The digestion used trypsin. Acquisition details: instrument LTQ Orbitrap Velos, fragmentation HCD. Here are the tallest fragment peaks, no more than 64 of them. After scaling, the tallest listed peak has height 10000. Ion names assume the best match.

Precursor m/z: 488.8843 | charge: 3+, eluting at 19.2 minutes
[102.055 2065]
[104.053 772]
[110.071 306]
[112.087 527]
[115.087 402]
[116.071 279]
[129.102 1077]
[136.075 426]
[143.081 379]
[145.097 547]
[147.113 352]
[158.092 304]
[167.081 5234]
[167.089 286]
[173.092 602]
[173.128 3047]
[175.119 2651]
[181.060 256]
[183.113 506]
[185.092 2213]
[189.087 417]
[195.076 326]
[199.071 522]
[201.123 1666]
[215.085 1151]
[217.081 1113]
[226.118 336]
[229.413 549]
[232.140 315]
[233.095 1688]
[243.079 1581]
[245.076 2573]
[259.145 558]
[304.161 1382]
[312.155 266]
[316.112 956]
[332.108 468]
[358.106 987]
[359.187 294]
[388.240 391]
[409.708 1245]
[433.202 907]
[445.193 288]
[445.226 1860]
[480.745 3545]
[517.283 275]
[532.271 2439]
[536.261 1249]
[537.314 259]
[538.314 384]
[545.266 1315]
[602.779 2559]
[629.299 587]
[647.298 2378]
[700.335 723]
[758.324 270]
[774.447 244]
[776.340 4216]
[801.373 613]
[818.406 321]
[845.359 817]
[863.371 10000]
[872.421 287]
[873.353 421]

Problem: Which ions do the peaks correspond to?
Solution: y1 +R (175.119), y2 +G (232.140), y3 +R (388.240), y4 +E (517.283), y4^2+ (259.145), y6^2+ +AE (359.187), y7 +T (818.406), y7^2+ (409.708), y8^2+ +A (445.226), y9^2+ +A (480.745), y10^2+ +E (545.266), y11^2+ +D (602.779), y1-NH3 (158.092), y5-NH3 (629.299), y6-NH3 (700.335), y8-NH3 (872.421), y10-H2O^2+ (536.261), b2-H2O (243.079), b3-H2O (358.106), a1 (102.055), a2 (233.095), internal DEA (316.112), immonium M (104.053), immonium R-NH3 (112.087)

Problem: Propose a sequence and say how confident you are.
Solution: EMDEAATAEERGR
Est. probability: 0.99
Likely co-fragmented peptide: ISEDVEER, 2+, precursor 488.73. Ions: b2 (201.123), y2 (304.161), y3 (433.202), b4 (445.193), y4 (532.271), y5 (647.298), y6 (776.340), y7 (863.371)